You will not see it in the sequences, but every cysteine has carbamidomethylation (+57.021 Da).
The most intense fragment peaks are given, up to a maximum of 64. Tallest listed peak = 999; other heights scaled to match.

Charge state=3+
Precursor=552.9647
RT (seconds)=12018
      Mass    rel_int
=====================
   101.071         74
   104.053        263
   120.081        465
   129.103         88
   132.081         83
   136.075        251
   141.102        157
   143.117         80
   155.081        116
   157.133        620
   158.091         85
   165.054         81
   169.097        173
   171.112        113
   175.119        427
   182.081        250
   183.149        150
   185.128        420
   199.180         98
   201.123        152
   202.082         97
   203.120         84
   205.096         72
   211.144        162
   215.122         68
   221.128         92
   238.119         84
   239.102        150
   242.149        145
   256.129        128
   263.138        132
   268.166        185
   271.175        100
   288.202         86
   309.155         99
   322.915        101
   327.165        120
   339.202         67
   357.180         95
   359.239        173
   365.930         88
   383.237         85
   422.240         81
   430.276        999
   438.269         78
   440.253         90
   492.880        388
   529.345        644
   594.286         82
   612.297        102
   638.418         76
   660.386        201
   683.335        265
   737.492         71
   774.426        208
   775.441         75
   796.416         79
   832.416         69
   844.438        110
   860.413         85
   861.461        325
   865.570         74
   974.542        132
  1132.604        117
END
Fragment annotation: {"y1 +R": 175.119, "y2 +L": 288.202, "y3 +A": 359.239, "y4 +A": 430.276, "y5 +V": 529.345, "y6 +M": 660.386, "y7 +N": 774.426, "y8 +S": 861.461, "y9 +L": 974.542, "y11 +SA": 1132.604, "b2 +AL": 185.128, "b3 +G": 242.149, "b7": 612.297, "b8 +A": 683.335, "b9 +L": 796.416, "y1-NH3": 158.091, "y2-NH3": 271.175, "y8-NH3": 844.438, "b7-H2O": 594.286, "a2": 157.133, "int PA-CO": 141.102, "int LG-CO": 143.117, "int PA": 169.097, "int LG": 171.112, "int LS": 201.123, "int SN": 202.082, "int PAS-H2O": 238.119, "int PAS": 256.129, "int PASA": 327.165, "Imm-M": 104.053}
Likeliest peptide: ALGDPASALSNMVAALR [0.99]
PTMs: none | Chemical formula: C70H121N21O23S | Precursor error: +3.5 ppm | Intensity explained: 61% | Backbone bonds with an ion: 13 of 16 | Protein: Fatty acid synthase (FASN, P49327) | Taxon: Homo sapiens | Measured neutral mass: 1655.872 Da

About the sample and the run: The sample originates from Homo sapiens. How were the ions fragmented? By HCD.